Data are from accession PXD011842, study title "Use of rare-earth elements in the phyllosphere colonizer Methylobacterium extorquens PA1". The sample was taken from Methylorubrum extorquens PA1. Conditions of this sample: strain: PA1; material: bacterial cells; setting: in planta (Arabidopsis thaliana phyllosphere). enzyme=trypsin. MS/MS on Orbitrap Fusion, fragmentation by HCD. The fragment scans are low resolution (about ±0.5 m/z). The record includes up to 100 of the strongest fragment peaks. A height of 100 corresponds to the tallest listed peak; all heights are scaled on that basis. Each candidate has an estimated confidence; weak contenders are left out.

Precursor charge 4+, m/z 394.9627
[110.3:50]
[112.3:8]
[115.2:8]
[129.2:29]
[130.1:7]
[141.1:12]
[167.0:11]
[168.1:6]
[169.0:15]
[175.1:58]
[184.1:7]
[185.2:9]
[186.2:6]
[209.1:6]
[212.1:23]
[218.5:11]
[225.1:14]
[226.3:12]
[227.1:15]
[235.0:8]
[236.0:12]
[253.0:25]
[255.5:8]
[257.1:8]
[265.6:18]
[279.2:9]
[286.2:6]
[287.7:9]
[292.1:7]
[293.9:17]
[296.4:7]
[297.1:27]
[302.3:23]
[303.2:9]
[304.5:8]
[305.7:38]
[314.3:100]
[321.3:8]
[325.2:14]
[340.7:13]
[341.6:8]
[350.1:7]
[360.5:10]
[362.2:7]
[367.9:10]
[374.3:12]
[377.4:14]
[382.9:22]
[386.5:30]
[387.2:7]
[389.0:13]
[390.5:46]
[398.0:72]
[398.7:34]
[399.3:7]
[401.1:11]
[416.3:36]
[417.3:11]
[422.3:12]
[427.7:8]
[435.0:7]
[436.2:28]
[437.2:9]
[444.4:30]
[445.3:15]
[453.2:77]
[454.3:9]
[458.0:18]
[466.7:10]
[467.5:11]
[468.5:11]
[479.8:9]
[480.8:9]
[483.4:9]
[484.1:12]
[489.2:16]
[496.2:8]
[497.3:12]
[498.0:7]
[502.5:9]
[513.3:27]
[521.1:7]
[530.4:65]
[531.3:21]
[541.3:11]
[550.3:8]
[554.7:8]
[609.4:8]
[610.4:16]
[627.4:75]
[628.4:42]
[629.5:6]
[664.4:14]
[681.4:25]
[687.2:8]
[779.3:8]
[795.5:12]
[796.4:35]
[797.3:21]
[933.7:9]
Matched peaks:
y1 +R 175.1
y3 +LK 416.3
y4 +N 530.4
y5 +P 627.4
y6^2 +H 382.9
y8^2 +DD 498.0
y3-NH3 399.3
y5-H2O 609.4
b3-NH3 297.1
b4-NH3 453.2
b3 or y5^2 314.3
prec-H2O^4 390.5
imm H 110.3
y3 M+1 417.3
b4-NH3 M+1 454.3
y4 M+1 531.3
First choice: QGQRLDDHPNLKR (prob. 99%)
Modified residues: none; Calculated mass: 1575.8230 Da; Share of listed intensity explained: 34%; Neutral mass: 1575.822 Da; Residues whose order the peaks leave open: Q1-L5, L11-K12